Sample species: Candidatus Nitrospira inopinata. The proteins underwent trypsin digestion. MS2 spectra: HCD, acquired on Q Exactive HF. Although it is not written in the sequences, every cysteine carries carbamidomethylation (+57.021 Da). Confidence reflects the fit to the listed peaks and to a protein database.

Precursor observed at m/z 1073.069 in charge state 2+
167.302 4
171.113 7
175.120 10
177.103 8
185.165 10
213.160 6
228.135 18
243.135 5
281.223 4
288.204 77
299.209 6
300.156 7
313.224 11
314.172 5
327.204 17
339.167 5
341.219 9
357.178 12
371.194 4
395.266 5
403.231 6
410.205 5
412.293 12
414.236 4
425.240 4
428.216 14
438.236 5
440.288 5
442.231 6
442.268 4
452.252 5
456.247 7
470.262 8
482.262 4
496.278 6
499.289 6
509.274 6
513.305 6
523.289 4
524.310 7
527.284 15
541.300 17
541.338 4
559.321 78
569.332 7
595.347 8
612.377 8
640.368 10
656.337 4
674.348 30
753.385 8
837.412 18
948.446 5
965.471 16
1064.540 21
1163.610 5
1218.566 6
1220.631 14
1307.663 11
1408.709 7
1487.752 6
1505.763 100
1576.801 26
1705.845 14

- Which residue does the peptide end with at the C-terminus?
  Arginine (R)

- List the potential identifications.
  VLGGLEAPTSGVVQYN[+0.9840]GVDLR
Conf.: confident, 99%

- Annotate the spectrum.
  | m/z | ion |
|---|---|
| 1505.763 | y14 |
| 559.321 | y5 |
| 288.204 | y2 |
| 674.348 | y6 |
| 1576.801 | y15 |
| 1064.540 | y9 |
| 228.135 | internal VQ |
| 837.412 | y7 |
| 541.300 | internal PTSGVV |
| 327.204 | b4 |
| 965.471 | y8 |
| 1220.631 | y11 |
| 1705.845 | y16 |
| 412.293 | a5 |
| 357.178 | internal GGLE |
| 1307.663 | y12 |
| 175.120 | y1 |
| 640.368 | b7 |
| 185.165 | a2 |
| 341.219 | internal LGGL |
| 753.385 | y14^2 |
| 612.377 | a7 |
| 1408.709 | y13 |
| 171.113 | internal LG |
| 569.332 | b6 |
| 300.156 | internal GLE |
| 1487.752 | y14-H2O |
| 213.160 | b2 |
| 442.231 | internal PTSGV |
| 403.231 | y3 |
| 299.209 | a4 |
| 948.446 | y8-NH3 |
| 440.288 | b5 |
| 314.172 | internal LEA |
| 243.135 | internal LE |
| 1163.610 | y10 |
| 656.337 | y6-H2O |
| 541.338 | a6 |
| 371.194 | internal GLEA |

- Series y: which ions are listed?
  y1, y2, y3, y5, y6, y7, y8, y9, y10, y11, y12, y13, y14, y15 and y16.

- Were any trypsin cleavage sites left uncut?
  There are none.

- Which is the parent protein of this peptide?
  Putative ABC-type transport system, ATPase and permease component (NITINOP_0489, A0A0S4KQ57), residues 390 to 410.